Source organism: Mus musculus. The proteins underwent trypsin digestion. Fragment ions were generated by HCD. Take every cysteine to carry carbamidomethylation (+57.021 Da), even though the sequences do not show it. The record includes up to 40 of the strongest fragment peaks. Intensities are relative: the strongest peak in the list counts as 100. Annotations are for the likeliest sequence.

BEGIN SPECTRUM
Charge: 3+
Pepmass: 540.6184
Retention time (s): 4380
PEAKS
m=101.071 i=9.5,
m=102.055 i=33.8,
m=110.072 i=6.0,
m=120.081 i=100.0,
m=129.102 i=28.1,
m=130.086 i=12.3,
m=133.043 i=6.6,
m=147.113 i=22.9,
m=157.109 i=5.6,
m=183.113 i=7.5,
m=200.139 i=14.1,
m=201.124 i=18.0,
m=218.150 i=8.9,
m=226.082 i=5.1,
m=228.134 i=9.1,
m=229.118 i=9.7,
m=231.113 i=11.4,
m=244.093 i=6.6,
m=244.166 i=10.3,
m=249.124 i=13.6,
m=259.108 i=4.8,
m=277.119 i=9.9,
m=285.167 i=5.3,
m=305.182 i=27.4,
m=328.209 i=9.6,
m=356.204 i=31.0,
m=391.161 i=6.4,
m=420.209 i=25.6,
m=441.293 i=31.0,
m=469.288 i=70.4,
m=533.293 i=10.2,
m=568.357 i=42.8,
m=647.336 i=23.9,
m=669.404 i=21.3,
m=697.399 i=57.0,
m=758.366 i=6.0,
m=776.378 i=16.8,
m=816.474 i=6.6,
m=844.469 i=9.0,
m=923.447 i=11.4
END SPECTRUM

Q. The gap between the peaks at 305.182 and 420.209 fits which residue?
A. The distance between the peaks is 115.027, which fits the residue mass of aspartate (D), 115.027.

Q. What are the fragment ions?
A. {"y1": 147.113, "y2": 218.150, "y3": 305.182, "y4": 420.209, "y5": 533.293, "y6": 647.336, "y7": 776.378, "y8": 923.447, "b2": 285.167, "b3": 356.204, "b4": 469.288, "b5": 568.357, "b6": 697.399, "b7": 844.469, "y1-18": 129.102, "y1-17": 130.086, "y2-18": 200.139, "y2-17": 201.124, "y7-18": 758.366, "a3": 328.209, "a4": 441.293, "a6": 669.404, "a7": 816.474, "internal EN-18": 226.082, "internal NI": 228.134, "internal VE": 229.118, "internal EN": 244.093, "internal EF-28": 249.124, "internal EF-18": 259.108, "internal EF": 277.119, "internal FEN": 391.161, "imm. Q": 101.071, "imm. E": 102.055, "imm. F": 120.081}

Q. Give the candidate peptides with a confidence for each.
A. RQALVEFENIDSAK (99%)